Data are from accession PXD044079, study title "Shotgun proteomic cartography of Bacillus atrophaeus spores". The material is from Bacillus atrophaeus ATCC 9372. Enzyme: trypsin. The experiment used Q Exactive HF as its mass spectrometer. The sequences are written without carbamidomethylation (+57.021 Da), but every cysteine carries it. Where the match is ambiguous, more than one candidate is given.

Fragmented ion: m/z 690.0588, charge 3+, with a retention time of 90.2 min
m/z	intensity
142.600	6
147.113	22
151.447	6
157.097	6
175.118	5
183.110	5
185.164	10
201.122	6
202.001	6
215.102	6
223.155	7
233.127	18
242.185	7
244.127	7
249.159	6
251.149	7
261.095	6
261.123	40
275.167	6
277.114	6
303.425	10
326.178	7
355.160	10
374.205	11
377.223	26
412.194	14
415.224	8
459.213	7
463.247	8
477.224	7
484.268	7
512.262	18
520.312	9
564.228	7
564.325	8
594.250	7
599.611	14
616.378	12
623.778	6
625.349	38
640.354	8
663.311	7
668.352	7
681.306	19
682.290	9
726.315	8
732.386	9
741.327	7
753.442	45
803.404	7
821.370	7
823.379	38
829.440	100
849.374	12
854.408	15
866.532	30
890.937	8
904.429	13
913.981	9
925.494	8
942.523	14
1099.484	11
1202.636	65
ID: IKGGFIHIPYIPEQTLNK, 0.90
Theoretical neutral mass: 2067.1517 Da | Error: +1.4 ppm | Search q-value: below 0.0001 | Measured neutral mass: 2067.155 Da
Ion assignments:
147.11	y1
223.16	internal IH-CO
233.13	internal PY-CO
242.19	b2
244.13	y2-NH3
251.15	internal IH
261.12	internal PY
355.16	internal PEQ
374.21	internal IPY
377.22	b7²⁺
415.22	y7²⁺
463.25	y8-NH3²⁺
616.38	b6
732.39	y6
753.44	b7
829.44	y7
913.98	y16²⁺
925.49	y8-NH3
942.52	y8
1202.64	y10